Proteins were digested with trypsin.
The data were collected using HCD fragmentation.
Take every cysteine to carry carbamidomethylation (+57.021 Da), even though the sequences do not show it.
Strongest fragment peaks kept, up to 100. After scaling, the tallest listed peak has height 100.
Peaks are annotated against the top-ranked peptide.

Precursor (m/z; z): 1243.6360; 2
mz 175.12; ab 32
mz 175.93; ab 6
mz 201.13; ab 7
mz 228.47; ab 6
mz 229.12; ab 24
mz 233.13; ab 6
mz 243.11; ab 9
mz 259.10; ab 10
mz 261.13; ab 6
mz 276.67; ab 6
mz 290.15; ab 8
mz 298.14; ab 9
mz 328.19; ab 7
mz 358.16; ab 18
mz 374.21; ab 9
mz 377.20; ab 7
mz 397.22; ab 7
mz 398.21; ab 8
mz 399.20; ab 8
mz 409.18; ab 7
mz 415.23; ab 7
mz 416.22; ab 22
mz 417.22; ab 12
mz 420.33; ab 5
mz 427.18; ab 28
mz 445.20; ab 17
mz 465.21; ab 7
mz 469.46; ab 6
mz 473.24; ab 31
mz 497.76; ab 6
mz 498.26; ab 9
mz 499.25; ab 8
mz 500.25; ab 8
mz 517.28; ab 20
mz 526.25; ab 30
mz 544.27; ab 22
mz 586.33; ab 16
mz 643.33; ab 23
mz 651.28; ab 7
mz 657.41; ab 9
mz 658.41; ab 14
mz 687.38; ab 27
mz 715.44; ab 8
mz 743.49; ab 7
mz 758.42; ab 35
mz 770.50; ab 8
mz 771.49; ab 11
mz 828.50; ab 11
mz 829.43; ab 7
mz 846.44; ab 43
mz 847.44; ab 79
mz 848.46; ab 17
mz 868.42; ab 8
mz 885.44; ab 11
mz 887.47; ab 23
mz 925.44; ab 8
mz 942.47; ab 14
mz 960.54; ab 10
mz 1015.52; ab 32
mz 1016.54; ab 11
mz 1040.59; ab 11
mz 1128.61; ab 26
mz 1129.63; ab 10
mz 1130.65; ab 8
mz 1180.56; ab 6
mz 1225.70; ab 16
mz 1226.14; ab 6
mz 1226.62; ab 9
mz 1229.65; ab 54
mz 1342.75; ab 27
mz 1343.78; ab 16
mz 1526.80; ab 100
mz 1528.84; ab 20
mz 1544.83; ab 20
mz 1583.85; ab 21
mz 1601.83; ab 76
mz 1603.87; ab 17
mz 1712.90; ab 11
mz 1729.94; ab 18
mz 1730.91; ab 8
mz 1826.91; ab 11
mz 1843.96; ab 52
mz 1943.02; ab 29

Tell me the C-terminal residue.
Arginine (R)

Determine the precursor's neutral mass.
2485.257 Da, from (m/z − 1.00728) × 2.

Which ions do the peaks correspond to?
mz,ion
175.12,y1 +R
290.15,y2 +D
517.28,y4 +NL
687.38,y6 +GI
758.42,y7 +A
887.47,y8 +E
1015.52,y9 +Q
1128.61,y10 +L
1229.65,y11 +T
1342.75,y12 +I
1544.83,y13 +W[+15.9949]
1601.83,y14 +G
1729.94,y15 +Q
1843.96,y16 +N
1943.02,y17 +V
229.12,b2 +VE
358.16,b3 +E
445.20,b4 +S
544.27,b5 +V
643.33,b6 +V
885.44,b8 +NQ
942.47,b9 +G
500.25,y4-NH3
1526.80,y13-H2O
1583.85,y14-H2O
1712.90,y15-NH3
1826.91,y16-NH3
427.18,b4-H2O
526.25,b5-H2O
868.42,b8-NH3
925.44,b9-NH3
201.13,a2
243.11,int NQ
259.10,int EE
399.20,int VNQG
417.22,int W[+15.9949]IT

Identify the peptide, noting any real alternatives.
* VEESVVNQGW[+15.9949]ITLQEAGINLDR 0.90

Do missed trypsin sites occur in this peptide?
None were missed.

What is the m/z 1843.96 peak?
At m/z 1843.96: y16, corresponding to the last 16 residues (NQGWITLQEAGINLDR), charge 1+.